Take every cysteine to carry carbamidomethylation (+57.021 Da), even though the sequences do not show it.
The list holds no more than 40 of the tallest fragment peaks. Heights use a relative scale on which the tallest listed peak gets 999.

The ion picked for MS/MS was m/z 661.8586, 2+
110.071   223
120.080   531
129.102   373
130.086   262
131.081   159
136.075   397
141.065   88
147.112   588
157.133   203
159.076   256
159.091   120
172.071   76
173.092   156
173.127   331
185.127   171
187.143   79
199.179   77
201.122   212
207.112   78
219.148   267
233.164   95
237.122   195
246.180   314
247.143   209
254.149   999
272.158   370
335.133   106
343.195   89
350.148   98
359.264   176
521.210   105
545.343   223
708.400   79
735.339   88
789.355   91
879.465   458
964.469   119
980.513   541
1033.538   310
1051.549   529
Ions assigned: {"147.112": "y1", "246.180": "y2", "359.264": "y3", "545.343": "y4", "708.400": "y5", "879.465": "y7", "980.513": "y8", "1051.549": "y9", "159.076": "b2", "272.158": "b3", "343.195": "b4", "129.102": "y1-H2O", "130.086": "y1-NH3", "1033.538": "y9-H2O", "141.065": "b2-H2O", "254.149": "b3-H2O", "131.081": "a2", "157.133": "IA-CO internal", "172.071": "GN internal", "173.092": "AT internal", "173.127": "SI-CO internal", "185.127": "IA internal", "201.122": "SI internal", "335.133": "GNY internal", "350.148": "YW internal", "521.210": "GNYW internal", "136.075": "immonium Y", "159.091": "immonium W"}
Peptide candidates:
1. ASIATGNYWIVK (prob. 0.99)
Formula: C62H95N15O17
Theoretical neutral mass: 1321.7030 Da
Mass error: -0.3 ppm
Measured neutral mass: 1321.703 Da

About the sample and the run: The peptides come from proteins digested with trypsin. MS/MS acquired on Q Exactive. Multiply charged fragments may be listed at their singly charged m/z, since the data were charge-deconvoluted.